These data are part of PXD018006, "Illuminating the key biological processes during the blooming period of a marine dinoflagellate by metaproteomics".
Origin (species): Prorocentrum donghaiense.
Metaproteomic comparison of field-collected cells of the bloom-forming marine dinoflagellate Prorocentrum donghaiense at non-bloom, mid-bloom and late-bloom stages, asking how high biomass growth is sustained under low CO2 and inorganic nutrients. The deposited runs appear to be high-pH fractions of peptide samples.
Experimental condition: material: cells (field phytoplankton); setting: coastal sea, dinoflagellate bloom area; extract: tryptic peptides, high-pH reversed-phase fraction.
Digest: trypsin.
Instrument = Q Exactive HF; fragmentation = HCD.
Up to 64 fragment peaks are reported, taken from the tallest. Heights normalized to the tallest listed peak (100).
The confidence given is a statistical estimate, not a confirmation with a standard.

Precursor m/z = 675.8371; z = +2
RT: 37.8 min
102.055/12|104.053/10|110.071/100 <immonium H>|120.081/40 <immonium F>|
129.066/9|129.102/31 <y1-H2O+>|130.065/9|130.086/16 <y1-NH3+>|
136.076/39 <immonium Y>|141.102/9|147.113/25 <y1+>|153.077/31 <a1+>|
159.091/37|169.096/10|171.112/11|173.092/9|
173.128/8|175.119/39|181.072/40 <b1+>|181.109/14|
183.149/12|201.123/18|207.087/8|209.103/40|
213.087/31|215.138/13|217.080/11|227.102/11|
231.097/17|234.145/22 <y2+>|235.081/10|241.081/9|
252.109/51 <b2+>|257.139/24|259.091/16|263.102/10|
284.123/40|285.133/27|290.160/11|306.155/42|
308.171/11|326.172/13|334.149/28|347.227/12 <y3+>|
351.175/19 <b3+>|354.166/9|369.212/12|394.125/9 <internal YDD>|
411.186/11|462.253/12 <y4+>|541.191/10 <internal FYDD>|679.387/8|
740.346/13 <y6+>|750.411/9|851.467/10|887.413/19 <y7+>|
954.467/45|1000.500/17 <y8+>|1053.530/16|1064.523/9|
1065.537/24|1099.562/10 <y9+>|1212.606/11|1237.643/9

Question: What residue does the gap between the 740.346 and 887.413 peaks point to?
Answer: A difference of 147.067 is observed; it matches phenylalanine (F), residue mass 147.068.

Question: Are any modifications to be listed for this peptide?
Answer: Affirmative: carbamylation on the N-terminus.

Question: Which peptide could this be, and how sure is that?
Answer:
* (carb)-HAVIFYDDLSK, probability 0.90

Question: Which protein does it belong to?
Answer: ATP synthase subunit alpha (PCOR1329_LOCUS52750, A0ABN9UY11, Prorocentrum cordatum), residues 322 to 332 (other genes whose proteins hold it: 3).